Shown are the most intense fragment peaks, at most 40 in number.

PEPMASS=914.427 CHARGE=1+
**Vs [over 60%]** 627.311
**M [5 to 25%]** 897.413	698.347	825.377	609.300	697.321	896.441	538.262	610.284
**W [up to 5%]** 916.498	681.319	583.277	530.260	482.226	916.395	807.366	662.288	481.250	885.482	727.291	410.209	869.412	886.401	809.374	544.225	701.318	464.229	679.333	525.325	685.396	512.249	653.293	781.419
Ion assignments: y5 530.260 | y6 627.311 | y7 698.347 | b5 482.226 | b6 583.277 | b7 697.321 | b8 825.377 | y5-H2O 512.249 | y6-H2O 609.300 | y6-NH3 610.284 | y7-NH3 681.319 | y8-H2O 809.374 | b8-H2O 807.366 | int PPTN 410.209 | int PPTNQ 538.262
Hits:
#1 SEAPPTNQA, 99%
Chemical formula: C37H59N11O16
Monoisotopic mass: 913.4141 Da
Bond coverage: 7 of 8
Source protein: Melanoma-associated antigen D1 (MAGED1, Q9Y5V3)
Position in protein: 37-45
Neutral mass: 913.420 Da

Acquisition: Species of origin: Homo sapiens. Experimental condition: material: pancreatic islets; clinical group: non-diabetic donor; treatment: none (untreated); extract: HLA class I-bound peptides (W6/32 immunoprecipitation). No protease digestion was performed before the peptides were measured. Measured on timsTOF SCP.